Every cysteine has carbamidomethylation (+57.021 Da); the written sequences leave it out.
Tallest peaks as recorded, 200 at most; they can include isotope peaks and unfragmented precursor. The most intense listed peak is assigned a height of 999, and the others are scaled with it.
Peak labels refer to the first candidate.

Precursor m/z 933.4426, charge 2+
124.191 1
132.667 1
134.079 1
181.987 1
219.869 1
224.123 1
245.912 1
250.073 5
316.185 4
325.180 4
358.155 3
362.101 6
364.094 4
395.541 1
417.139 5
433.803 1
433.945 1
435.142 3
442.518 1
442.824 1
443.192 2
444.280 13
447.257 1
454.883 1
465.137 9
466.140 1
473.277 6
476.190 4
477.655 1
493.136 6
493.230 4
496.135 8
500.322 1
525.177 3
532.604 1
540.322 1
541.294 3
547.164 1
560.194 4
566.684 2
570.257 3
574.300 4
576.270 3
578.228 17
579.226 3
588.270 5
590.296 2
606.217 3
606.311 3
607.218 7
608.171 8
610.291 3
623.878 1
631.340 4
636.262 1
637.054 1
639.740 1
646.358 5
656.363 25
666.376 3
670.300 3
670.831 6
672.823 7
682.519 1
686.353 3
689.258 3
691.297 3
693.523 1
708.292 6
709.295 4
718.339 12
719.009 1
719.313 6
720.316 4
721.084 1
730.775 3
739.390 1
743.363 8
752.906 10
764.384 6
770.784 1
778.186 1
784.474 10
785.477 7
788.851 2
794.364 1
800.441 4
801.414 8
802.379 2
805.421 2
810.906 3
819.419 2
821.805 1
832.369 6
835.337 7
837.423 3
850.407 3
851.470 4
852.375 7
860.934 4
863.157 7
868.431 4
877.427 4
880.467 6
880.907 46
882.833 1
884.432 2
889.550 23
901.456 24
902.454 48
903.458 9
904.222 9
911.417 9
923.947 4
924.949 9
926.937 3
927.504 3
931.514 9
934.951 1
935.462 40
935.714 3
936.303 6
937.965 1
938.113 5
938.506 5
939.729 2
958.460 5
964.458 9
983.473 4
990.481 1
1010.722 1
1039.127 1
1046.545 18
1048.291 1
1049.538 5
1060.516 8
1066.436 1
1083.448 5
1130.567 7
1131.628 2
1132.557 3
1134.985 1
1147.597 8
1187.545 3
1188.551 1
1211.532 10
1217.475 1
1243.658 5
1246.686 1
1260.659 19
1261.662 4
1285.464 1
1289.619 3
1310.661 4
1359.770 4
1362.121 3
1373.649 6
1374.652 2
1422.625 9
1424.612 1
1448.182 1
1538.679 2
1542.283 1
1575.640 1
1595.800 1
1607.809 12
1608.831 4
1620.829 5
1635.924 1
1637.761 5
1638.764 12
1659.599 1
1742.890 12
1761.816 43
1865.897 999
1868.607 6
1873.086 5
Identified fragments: 444.280 -> y4; 656.363 -> y6 +PD; 931.514 -> y8 +FK; 1046.545 -> y9 +D; 1147.597 -> y10 +T; 574.300 -> y10^2; 1260.659 -> y11 +I; 752.906 -> y13^2 +MI; 362.101 -> b3 +MDD; 493.136 -> b4 +M; 606.217 -> b5 +I; 719.313 -> b6 +I; 1422.625 -> b12; 541.294 -> y5-H2O; 1130.567 -> y10-NH3; 1243.658 -> y11-NH3; 801.414 -> y14-H2O^2; 578.228 -> a5; 924.949 -> precursor-NH3^2; 1865.897 -> precursor; 579.226 -> a5 iso1; 720.316 -> b6 iso1; 1261.662 -> y11 iso1
Best candidate: MDDMIITDFKPDPTVK
Match confidence: favoured

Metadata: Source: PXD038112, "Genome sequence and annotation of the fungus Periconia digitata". This sample is of Periconia digitata origin. Experimental condition: strain: Y3 (CNCM I-4278); material: mycelium. Proteolysis was carried out with trypsin. Source instrument: timsTOF Pro.